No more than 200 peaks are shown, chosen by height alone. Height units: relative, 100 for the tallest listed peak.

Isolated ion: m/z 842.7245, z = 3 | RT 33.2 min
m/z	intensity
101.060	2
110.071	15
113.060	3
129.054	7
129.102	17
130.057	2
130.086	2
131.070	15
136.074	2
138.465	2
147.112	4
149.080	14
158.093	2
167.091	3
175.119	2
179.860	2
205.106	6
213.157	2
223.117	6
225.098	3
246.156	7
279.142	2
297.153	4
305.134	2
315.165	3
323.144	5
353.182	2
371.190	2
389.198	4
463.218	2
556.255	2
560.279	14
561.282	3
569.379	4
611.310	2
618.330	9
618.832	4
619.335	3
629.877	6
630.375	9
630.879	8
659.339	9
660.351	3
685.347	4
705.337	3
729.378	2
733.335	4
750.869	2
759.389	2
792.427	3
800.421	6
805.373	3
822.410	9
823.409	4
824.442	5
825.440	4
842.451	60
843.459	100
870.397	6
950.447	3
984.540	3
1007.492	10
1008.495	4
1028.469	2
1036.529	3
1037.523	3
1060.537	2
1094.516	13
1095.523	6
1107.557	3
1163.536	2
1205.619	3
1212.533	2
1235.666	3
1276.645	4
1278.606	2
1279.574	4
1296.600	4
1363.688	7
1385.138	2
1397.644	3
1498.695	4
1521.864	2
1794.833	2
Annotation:
mz,ion
175.119,y1
246.156,y2
560.279,y6
659.339,y7
822.410,y8
1007.492,y10
1094.516,y11
1296.600,y12
1397.644,y13
1498.695,y14
733.335,b6
870.397,b7
1028.469,b9
158.093,y1-NH3
805.373,y8-NH3
1279.574,y12-NH3
323.144,b5-NH3²⁺
556.255,b10-H2O²⁺
705.337,a6
110.071,Imm-H
136.074,Imm-Y
561.282,y6 13C
823.409,y8 13C
1008.495,y10 13C
1095.523,y11 13C
Proposed peptide: NNYRNAHSATTW(ox)SGQYVGGAEAR
Estimated confidence: 0.90
Elemental formula: C106H156N36O37
Calculated mass: 2525.1432 Da
Explained intensity: 26%
Source protein: Streptavidin (P22629)
Residues whose order the peaks leave open: N1-A6, S8-A9, G14-Q15, G18-E21

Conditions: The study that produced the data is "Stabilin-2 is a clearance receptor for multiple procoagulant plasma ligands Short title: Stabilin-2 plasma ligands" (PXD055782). Species sampled: Homo sapiens. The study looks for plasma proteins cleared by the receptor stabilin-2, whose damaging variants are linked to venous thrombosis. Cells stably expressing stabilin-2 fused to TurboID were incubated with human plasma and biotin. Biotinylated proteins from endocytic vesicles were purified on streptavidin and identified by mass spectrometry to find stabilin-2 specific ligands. Experimental condition: material: cultured cells incubated with human plasma; treatment: human plasma and biotin (TurboID proximity labeling); extract: streptavidin pull-down of biotinylated proteins. The protease here was trypsin. Note that the data were acquired on Q Exactive with HCD fragmentation.